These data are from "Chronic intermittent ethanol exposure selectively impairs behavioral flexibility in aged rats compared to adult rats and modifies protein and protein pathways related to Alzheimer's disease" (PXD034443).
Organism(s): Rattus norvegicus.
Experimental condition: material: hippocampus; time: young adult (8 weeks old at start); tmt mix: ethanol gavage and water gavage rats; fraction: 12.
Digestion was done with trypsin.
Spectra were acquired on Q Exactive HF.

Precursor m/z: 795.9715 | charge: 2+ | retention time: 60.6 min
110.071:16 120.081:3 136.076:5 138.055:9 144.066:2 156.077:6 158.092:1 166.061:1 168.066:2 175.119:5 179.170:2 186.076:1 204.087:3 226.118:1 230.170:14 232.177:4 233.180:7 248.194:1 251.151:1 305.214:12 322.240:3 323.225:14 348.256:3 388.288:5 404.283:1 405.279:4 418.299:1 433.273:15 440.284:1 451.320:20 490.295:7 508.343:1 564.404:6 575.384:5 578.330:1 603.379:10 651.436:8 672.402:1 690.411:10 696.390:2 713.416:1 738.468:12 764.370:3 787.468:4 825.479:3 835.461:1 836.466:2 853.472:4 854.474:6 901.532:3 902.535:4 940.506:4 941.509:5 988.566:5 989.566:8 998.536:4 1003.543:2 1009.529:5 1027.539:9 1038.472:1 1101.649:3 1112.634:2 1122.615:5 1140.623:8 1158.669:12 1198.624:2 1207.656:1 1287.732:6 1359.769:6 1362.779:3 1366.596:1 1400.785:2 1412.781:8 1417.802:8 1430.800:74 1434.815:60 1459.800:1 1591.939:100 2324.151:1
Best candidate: [TMTpro]-QGLSYSSLK[TMTpro], 99%
Theoretical neutral mass: 1589.9274 Da
Backbone bonds with an ion: 8 of 8
Source protein: Interleukin-1 receptor accessory protein (Il1rap, Q63621)
Marked peaks:
m/z 451.320: y1
m/z 433.273: b1
m/z 1158.669: y8
m/z 305.214: intact tag
m/z 738.468: y4
m/z 603.379: b3
m/z 690.411: b4
m/z 1027.539: b7
m/z 651.436: y3
m/z 1140.623: b8
m/z 490.295: b2
m/z 564.404: y2
m/z 1122.615: b8-H2O
m/z 575.384: a3
m/z 988.566: y6
m/z 136.076: imm Y
m/z 1009.529: b7-H2O
m/z 853.472: b5
m/z 940.506: b6
m/z 405.279: a1
m/z 901.532: y5
m/z 825.479: a5
m/z 1101.649: y7
m/z 1112.634: a8
m/z 672.402: b4-H2O
m/z 835.461: b5-H2O